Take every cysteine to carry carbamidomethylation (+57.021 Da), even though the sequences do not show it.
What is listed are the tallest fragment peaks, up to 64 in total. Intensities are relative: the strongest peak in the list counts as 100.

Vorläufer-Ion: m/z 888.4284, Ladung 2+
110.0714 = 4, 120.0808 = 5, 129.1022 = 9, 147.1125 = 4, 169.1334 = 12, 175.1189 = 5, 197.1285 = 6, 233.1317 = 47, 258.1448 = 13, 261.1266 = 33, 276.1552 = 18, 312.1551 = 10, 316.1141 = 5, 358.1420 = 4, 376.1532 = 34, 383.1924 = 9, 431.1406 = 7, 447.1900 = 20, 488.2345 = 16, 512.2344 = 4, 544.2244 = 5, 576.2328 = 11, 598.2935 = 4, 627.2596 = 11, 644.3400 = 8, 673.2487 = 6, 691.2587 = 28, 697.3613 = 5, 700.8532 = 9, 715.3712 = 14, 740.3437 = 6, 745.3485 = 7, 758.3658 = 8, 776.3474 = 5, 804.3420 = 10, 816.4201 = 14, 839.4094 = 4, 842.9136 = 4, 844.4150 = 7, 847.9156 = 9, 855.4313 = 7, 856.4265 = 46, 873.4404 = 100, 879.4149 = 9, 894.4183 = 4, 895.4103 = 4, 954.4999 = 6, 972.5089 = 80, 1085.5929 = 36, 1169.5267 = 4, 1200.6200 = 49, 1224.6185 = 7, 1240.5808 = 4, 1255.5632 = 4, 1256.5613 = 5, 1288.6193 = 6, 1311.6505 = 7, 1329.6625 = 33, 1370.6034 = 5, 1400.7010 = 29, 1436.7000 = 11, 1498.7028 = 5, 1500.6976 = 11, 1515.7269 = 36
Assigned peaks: 129.10 is y1-H2O; 147.11 is y1; 197.13 is b2-CH4SO; 233.13 is a2; 258.14 is y2-H2O; 261.13 is b2; 276.16 is y2; 312.16 is b3-CH4SO; 316.11 is int(DAE); 358.14 is b3-H2O; 376.15 is b3; 383.19 is b4-CH4SO; 431.14 is int(DAED); 447.19 is b4; 488.23 is y4; 512.23 is b5-CH4SO; 576.23 is b5; 627.26 is b6-CH4SO; 644.34 is y5; 673.25 is b6-H2O; 691.26 is b6; 697.36 is y6-H2O; 700.85 is y13^2; 715.37 is y6; 740.34 is b7-CH4SO; 758.37 is y14^2; 776.35 is a7; 804.34 is b7; 816.42 is y7; 839.41 is b8-CH4SO; 855.43 is y8-H2O; 856.43 is parent-CH4SO^2; 873.44 is y8; 879.41 is parent-H2O^2; 954.50 is y9-H2O; 972.51 is y9; 1085.59 is y10; 1200.62 is y11; 1224.62 is b12-CH4SO; 1288.62 is b12; 1311.65 is y12-H2O; 1329.66 is y12; 1400.70 is y13; 1436.70 is b14-CH4SO; 1498.70 is y14-NH3; 1500.70 is b14; 1515.73 is y14
ID: M(+15.99)LDAEDIVGTARPDEK - confident
PTMs: oxidation on M1
Mass error: +0.9 ppm
Matched intensity: 90%
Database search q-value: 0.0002
Source protein: Alpha-actinin-1 (ACTN1, P12814)
Organism: Homo sapiens
Observed mass: 1774.842 Da
Residues whose order the peaks leave open: M1-L2, P13-D14

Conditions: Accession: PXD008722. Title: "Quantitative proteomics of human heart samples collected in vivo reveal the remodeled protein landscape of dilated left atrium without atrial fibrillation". The sample derives from Homo sapiens. Sample conditions: material: right atrium biopsy; clinical group: mitral valve regurgitation; fraction: 1. For digestion, trypsin was used. For these measurements the instrument was Q Exactive and fragmentation was done by HCD.